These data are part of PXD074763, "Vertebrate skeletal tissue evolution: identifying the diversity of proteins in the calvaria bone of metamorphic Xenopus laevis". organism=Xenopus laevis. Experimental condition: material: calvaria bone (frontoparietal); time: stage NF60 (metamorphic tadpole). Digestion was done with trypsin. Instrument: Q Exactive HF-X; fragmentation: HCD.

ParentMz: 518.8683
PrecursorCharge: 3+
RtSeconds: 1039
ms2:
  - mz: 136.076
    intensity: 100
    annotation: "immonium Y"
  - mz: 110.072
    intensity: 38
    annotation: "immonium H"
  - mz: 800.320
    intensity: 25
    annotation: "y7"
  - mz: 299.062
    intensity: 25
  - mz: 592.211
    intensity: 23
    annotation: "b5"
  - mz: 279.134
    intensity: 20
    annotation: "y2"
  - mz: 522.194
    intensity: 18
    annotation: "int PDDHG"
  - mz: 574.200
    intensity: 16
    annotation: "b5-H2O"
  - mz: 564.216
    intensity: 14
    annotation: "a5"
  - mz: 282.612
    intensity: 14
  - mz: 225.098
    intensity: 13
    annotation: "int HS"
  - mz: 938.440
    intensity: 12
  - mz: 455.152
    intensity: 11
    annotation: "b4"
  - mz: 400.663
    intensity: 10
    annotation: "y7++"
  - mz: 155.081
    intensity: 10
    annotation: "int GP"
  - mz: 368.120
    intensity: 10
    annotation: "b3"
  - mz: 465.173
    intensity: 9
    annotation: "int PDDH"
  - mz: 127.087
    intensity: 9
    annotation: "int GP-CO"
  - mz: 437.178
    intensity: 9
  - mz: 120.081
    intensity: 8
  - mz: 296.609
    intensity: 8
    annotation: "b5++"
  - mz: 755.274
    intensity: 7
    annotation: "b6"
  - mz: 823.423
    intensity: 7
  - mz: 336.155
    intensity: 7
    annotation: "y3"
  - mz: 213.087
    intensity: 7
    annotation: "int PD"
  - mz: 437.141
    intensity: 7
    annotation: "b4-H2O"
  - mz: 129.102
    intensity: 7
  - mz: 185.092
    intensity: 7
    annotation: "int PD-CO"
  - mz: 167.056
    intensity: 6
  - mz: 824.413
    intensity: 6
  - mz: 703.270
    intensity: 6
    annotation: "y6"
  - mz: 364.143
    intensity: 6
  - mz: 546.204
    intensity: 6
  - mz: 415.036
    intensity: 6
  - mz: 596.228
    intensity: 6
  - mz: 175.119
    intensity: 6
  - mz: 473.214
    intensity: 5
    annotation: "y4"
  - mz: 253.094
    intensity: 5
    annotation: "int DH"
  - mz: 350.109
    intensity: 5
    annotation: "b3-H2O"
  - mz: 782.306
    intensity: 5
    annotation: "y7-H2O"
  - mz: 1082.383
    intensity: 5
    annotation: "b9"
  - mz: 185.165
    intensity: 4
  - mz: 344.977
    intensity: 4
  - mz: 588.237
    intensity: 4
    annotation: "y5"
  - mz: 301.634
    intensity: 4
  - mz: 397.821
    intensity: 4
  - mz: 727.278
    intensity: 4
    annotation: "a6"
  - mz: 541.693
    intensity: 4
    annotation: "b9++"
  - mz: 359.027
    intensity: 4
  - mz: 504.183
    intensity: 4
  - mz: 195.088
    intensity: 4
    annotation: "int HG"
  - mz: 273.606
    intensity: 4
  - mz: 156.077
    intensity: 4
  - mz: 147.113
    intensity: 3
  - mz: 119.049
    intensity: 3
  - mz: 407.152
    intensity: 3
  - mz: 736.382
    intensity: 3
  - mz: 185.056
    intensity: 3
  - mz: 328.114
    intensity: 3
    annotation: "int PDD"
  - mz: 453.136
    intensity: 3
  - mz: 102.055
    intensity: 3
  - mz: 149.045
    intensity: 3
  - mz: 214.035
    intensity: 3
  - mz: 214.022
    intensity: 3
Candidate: DDHSHYPDDHGPY
Estimated confidence: high, 99%
Mods: none
Elemental formula: C67H83N19O25
Calculated monoisotopic mass: 1553.5807 Da
Error: +1.5 ppm
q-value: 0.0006
Neutral mass: 1553.583 Da
Peptide ends: one end was not made by the enzyme